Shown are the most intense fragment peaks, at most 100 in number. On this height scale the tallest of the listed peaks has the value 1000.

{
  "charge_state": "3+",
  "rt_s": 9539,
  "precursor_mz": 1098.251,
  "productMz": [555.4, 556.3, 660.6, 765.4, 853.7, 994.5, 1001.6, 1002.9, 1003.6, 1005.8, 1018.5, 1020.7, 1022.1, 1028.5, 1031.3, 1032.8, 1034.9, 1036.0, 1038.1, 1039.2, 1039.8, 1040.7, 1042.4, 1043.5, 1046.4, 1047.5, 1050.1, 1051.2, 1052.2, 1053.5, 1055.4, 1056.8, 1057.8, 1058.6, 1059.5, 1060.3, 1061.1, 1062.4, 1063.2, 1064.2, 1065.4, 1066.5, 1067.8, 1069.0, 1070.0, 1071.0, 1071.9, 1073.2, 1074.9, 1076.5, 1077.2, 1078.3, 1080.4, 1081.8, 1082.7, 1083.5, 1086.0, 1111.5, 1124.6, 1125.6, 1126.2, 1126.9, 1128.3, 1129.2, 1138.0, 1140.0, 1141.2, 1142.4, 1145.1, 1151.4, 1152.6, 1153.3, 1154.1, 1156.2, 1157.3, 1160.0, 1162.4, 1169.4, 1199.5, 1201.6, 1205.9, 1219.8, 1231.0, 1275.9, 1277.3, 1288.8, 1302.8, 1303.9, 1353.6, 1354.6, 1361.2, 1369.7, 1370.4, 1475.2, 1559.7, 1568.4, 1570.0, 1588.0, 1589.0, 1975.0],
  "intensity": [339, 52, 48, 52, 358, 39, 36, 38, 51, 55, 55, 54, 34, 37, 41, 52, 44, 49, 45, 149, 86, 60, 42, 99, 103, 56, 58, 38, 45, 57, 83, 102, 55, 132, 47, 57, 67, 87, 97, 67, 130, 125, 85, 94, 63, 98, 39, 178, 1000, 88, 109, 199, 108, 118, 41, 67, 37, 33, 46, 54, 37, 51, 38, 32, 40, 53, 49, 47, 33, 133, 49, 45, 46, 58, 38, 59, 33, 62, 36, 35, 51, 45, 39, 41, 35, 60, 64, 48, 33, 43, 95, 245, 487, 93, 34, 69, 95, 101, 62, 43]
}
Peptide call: (tmt)-DGNASGTTLLEALDC(cam)ILPPTRPTDK(ac)PLR
Match confidence: good, 90%
Chemical formula: C139[13C]4H239N38[15N]O47S | Intensity explained: 21%
Matched peaks:
555.4	y4
556.3	y4 13C
853.7	y14^2
1028.5	b9-H2O
1036.0	b18^2
1046.4	b9
1047.5	b9 13C
1058.6	y18-H2O^2
1067.8	y18^2
1125.6	y9
1288.8	b11
1369.7	b24^2
1475.2	y27^2
1588.0	b14
1589.0	b14 13C

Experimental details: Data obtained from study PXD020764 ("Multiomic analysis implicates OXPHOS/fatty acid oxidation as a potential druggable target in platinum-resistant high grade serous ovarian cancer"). Organism: Homo sapiens. Paired high grade serous ovarian cancer cell lines taken from three patients before and after acquiring platinum resistance were treated with carboplatin (8 and 24 hours) or vehicle, in biological triplicate, and profiled by multiomics to find pathways linked to resistance. These runs are the acetylome of the cell lines, multiplexed as six TMT-10plex groups, each with a pooled bridge channel. Experimental condition: material: cells; health: high grade serous ovarian cancer; extract: acetyl-lysine peptide enrichment (acetylome); multiplexed conditions: cell line pairs (platinum-sensitive and resistant), carboplatin 8 h, 24 h or vehicle, plus bridge channel. Protease: trypsin. Data were collected with CID fragmentation on Orbitrap Fusion. Fragment masses are of low resolution, good to about 0.5 m/z.